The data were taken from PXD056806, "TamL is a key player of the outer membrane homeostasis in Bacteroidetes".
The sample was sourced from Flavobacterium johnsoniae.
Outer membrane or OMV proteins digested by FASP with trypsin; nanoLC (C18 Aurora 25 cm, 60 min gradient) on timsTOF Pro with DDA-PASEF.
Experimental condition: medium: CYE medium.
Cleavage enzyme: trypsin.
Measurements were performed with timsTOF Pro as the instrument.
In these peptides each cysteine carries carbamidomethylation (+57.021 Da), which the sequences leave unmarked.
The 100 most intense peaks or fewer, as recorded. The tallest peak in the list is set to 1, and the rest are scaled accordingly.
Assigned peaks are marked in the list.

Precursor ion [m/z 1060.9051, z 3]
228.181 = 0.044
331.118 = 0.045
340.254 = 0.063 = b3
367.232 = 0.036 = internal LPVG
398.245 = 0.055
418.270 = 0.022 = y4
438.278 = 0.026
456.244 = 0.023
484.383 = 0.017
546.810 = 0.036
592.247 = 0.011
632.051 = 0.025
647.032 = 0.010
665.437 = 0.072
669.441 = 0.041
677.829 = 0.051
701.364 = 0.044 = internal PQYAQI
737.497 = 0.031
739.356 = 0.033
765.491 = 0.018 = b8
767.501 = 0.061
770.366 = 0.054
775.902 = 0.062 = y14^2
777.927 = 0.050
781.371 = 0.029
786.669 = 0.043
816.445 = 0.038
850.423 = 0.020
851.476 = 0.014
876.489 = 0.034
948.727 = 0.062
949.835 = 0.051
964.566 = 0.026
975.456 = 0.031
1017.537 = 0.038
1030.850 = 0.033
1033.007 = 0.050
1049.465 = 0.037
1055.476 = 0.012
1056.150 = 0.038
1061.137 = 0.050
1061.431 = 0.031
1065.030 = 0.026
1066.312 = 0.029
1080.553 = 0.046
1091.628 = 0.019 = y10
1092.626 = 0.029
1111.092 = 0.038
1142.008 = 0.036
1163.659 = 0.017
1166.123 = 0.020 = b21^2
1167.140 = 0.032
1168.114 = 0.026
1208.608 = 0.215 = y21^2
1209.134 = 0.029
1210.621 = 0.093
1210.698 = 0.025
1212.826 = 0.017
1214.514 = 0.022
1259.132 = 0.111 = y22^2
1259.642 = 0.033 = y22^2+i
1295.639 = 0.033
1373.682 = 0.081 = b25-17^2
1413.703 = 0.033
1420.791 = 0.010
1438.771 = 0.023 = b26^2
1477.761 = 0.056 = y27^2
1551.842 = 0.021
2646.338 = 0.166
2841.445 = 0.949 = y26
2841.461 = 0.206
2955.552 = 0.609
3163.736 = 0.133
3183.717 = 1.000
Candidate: IILPVGATPTDYNKFPQYAQIAVFDIASK
Conf.: 90%
Mods: none
Formula: C150H230N34O42
Calculated mass: 3179.6907 Da
Neutral mass: 3179.693 Da